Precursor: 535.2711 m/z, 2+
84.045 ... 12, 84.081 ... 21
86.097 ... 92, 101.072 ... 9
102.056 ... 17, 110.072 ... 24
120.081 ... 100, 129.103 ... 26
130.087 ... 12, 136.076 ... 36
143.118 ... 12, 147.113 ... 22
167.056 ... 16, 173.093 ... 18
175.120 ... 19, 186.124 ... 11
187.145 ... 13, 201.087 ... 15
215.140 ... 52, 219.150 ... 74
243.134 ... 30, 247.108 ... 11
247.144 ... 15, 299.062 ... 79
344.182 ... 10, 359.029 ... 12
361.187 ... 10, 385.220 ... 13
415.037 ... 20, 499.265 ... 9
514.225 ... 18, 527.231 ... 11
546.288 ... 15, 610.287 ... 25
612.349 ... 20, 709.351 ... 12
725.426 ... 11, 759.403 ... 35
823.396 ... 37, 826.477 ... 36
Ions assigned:
K-NH3 immonium	84.081
F immonium	120.081
y(1)-H2O	129.103
y(1)-NH3	130.087
y(1)	147.113
y(2)-H2O	186.124
a(2)	219.150
b(2)	247.144
b(3)	361.187
y(6)-CH4SO	546.288
y(6)	610.287
y(7)	709.351
y(8)-CH4SO	759.403
y(8)	823.396
Sequences that fit:
#1 FVNVTM(+15.99)TGGK (0.90)
Modified residues: oxidation on M6
Molecular formula: C46H76N12O15S
Mass error: +0.2 ppm
Cleavages seen: 4 of 9
Organism: Sordaria macrospora
Order not shown by the fragments: F1-V2, T5-G9

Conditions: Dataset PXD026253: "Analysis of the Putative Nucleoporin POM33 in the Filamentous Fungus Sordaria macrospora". The origin of the sample is Sordaria macrospora. The sample: material: mycelium; medium: biomalt maize medium (BMM), liquid; time: 3 days growth; extract: anti-TagRFP-T pulldown, in-gel tryptic digest. The protein sample was treated with trypsin for digestion. Recorded on Q Exactive HF. Peaks come from MaxQuant's processed lists, in which most multiply charged fragments are given as 1+.